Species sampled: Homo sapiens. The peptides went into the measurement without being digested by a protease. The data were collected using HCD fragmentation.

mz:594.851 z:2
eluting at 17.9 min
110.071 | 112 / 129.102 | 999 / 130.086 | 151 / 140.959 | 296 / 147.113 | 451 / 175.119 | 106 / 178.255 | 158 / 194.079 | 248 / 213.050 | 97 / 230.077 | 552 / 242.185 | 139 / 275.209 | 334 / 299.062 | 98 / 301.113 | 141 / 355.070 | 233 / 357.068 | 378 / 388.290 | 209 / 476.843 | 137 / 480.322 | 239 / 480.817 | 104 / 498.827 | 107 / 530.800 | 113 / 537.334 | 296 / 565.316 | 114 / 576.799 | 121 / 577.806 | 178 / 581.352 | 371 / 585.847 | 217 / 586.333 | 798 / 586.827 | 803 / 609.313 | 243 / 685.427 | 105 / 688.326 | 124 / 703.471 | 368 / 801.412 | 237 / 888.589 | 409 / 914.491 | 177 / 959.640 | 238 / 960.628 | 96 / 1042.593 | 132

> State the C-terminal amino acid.
That is lysine (K).

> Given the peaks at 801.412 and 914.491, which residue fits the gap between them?
Here the gap is 113.079, a match for leucine or isoleucine (L/I) with its residue mass of 113.084.

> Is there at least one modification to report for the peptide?
None to report.

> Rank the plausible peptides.
DNAGKTTILKK
Confidence in the match: almost certain, 99%

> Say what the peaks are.
y1+ +K 147.113; y2+ +K 275.209; y3+ +L 388.290; y6+ +TTI 703.471; y8+ +GK 888.589; y9+ +A 959.640; y9++ 480.322; y10++ +N 537.334; b2+ +DN 230.077; b3+ +A 301.113; b7+ 688.326; b8+ +I 801.412; b9+ +L 914.491; b10+ +K 1042.593; y1-H2O+ 129.102; y1-NH3+ 130.086; b2-NH3+ 213.050; p-H2O++ 585.847; p-NH3++ 586.333; internal LK 242.185

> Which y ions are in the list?
y1, y2, y3, y6, y8, y9 and y10.

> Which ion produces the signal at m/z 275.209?
m/z 275.209 is assigned as y2+, that is, the last 2 residues (KK), charge 1+.

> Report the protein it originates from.
ADP-ribosylation factor-like protein 2 (ARL2, P36404), residues 25 to 35.

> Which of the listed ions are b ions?
b2, b3, b7, b8, b9 and b10.